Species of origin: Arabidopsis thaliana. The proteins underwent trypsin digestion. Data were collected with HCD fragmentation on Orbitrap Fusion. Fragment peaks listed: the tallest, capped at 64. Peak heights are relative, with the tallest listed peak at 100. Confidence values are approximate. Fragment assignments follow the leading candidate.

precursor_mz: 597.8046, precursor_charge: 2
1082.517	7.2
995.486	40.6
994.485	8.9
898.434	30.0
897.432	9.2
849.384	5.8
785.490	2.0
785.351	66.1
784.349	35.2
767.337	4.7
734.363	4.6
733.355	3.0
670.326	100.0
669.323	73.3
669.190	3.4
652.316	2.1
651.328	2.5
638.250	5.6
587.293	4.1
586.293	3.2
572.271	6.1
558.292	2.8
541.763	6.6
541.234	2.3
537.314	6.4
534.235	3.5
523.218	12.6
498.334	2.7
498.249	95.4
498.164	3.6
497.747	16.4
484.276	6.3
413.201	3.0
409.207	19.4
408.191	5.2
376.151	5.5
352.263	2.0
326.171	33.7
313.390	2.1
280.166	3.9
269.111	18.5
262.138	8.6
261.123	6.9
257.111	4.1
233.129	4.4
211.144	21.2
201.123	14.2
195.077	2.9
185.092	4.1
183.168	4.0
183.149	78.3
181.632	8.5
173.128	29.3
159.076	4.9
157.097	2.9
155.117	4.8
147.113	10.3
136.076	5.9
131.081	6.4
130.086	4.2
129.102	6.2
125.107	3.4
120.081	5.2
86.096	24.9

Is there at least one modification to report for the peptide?
No, there is none to report.

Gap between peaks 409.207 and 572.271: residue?
For a gap of 163.064, the match is tyrosine (Y), with residue mass 163.063.

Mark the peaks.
{"147.11": "y1+ +K", "262.14": "y2+ +D", "409.21": "y3+ +F", "572.27": "y4+ +Y", "669.32": "y5+ +P", "784.35": "y6+ +D", "897.43": "y7+ +I", "994.49": "y8+ +P", "497.75": "y8++", "201.12": "b2+ +LS", "129.10": "y1-H2O+", "130.09": "y1-NH3+", "280.17": "b3-H2O+", "173.13": "a2+", "326.17": "int(PID)", "376.15": "int(DPY)", "408.19": "int(PYF)", "413.20": "int(SPID)", "523.22": "int(DPYF)", "733.36": "int(PIDPYF)", "86.10": "imm(L/I)", "120.08": "imm(F)", "136.08": "imm(Y)"}

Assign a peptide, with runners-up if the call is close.
1) LSPIDPYFDK (0.99)

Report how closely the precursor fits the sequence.
The m/z calculates to 597.8057, so the error is -1.8 ppm.

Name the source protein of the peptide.
UDP-arabinopyranose mutase 1 (RGP1, Q9SRT9), residues 327 to 336.